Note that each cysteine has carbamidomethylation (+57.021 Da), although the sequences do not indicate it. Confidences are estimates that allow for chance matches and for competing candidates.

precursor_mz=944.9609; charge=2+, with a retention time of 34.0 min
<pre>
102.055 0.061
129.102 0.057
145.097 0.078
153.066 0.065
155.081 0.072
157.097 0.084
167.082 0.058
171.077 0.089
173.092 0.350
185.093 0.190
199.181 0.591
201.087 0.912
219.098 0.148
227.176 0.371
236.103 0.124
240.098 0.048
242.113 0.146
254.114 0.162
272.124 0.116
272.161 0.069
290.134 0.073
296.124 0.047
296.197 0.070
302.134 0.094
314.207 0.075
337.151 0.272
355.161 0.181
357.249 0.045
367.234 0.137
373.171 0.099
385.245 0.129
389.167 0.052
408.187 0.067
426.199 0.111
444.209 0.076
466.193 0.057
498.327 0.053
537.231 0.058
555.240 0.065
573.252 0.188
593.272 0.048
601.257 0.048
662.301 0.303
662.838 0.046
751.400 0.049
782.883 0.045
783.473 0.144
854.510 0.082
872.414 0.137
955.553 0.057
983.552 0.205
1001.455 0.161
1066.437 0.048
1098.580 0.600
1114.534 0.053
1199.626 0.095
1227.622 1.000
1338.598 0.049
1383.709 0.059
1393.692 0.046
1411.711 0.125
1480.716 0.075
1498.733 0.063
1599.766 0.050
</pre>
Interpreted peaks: 219.098 = y2 +EA, 290.134 = y3 +A, 662.301 = y7, 227.176 = b2 +LL, 314.207 = b3 +S, 385.245 = b4 +A, 498.327 = b5 +I, 783.473 = b7 +ER, 854.510 = b8 +A, 983.552 = b9 +E, 1098.580 = b10 +D, 1227.622 = b11 +E, 662.838 = b12^2+ +P, 1411.711 = b13 +S, 1498.733 = b14 +S, 201.087 = y2-H2O, 272.124 = y3-H2O, 373.171 = y4-H2O, 296.197 = b3-H2O, 367.234 = b4-H2O, 1393.692 = b13-H2O, 1480.716 = b14-H2O, 199.181 = a2, 357.249 = a4, 955.553 = a9, 1199.626 = a11, 1383.709 = a13, 145.097 = int. TA-CO, 155.081 = int. TA-H2O, 157.097 = int. PS-CO, 167.082 = int. PS-H2O, 173.092 = int. TA, 185.093 = int. PS, 272.161 = int. LSA, 302.134 = int. TAE, 389.167 = int. STAE, 444.209 = int. PSSTA, 573.252 = int. PSSTAE, 102.055 = immonium E
Call: LLSAIERAEDEPSSTAEA, 0.99
Monoisotopic mass: 1887.9062 Da
Termini: one end was not made by the enzyme
Residues whose order the peaks leave open: E6-R7, E17-A18

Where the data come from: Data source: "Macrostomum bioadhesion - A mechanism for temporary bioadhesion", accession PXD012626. In terms of species, the sample is from Macrostomum lignano. Conditions of this sample: strain: DV1. The digest was prepared with trypsin. MS2 spectra: HCD, acquired on Q Exactive.